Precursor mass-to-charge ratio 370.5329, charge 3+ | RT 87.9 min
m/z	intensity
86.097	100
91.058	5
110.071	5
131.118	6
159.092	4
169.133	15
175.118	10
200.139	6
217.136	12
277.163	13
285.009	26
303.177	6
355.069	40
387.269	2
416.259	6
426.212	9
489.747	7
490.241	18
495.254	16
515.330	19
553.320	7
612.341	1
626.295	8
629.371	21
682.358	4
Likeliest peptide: LQWEHIQR (near certain)
Modifications: none
Calculated mass: 1108.5778 Da
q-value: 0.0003
From protein: Photosynthetic apparatus regulatory protein RegA (regA, Q88PG2)
Organism: Pseudomonas putida
Observed mass: 1108.577 Da
Marked peaks:
86.097	100	Imm-L/I
91.058	5	unknown
110.071	5	Imm-H
131.118	6	unknown
159.092	4	Imm-W
169.133	15	unknown
175.118	10	y1
200.139	6	unknown
217.136	12	unknown
277.163	13	y4(2+)
285.009	26	unknown
303.177	6	y2
355.069	40	unknown
387.269	2	unknown
416.259	6	y3
426.212	9	y6-NH3(2+)
489.747	7	y7-H2O(2+)
490.241	18	y7-NH3(2+)
495.254	16	unknown
515.330	19	unknown
553.320	7	y4
612.341	1	unknown
626.295	8	unknown
629.371	21	unknown
682.358	4	y5

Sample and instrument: Biological source: Pseudomonas putida KT2440. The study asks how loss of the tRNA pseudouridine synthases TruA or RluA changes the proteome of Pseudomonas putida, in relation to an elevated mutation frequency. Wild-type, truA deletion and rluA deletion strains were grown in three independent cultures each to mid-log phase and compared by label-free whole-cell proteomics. Conditions of this sample: strain: PaW85 (KT2440 isogenic); material: whole cells; genotype: rluA deletion; medium: M9 glucose + casamino acids; time: mid-log phase. The digestion used trypsin. Instrument used: LTQ Orbitrap XL.